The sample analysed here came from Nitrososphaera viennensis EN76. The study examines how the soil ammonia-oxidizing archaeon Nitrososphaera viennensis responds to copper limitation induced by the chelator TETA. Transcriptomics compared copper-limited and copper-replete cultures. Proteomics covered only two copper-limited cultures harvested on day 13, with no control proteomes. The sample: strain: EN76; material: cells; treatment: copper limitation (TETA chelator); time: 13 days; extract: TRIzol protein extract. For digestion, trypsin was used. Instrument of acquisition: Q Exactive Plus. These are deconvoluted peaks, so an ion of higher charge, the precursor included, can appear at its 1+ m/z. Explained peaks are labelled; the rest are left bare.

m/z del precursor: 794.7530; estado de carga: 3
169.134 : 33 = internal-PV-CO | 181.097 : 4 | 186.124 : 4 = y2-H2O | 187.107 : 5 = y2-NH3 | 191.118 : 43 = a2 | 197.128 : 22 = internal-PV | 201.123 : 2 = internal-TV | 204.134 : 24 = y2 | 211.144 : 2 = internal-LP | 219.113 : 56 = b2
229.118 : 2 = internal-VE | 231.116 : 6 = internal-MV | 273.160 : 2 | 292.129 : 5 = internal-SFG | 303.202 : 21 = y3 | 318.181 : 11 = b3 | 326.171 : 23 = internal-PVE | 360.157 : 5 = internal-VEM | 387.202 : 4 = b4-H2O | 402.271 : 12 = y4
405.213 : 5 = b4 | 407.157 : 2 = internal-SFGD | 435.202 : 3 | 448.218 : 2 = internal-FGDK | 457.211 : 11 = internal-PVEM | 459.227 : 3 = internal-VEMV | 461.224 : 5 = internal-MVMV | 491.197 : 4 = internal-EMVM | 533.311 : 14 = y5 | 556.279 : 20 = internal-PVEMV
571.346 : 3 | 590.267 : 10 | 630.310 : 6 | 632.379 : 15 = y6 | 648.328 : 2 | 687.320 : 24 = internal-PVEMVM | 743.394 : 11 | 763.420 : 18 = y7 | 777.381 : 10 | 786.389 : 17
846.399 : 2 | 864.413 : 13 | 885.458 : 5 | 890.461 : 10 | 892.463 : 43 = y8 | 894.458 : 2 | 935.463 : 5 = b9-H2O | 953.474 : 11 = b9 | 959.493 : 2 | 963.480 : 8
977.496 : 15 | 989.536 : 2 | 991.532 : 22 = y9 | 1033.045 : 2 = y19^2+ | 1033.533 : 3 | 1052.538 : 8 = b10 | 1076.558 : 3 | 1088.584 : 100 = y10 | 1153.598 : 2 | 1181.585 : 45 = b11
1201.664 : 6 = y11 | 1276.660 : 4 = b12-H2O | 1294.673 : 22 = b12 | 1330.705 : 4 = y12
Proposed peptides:
1. AFVSFGDKTVELPVEMVMVVGK [0.99]
Modified residues: none
Matched intensity: 83%
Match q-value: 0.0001
Source protein: Small ribosomal subunit protein eS4 (rps4e, A0A060HNA0)
Protein positions: 208-229
Residues whose order the peaks leave open: A1-F2, F5-T9, G21-K22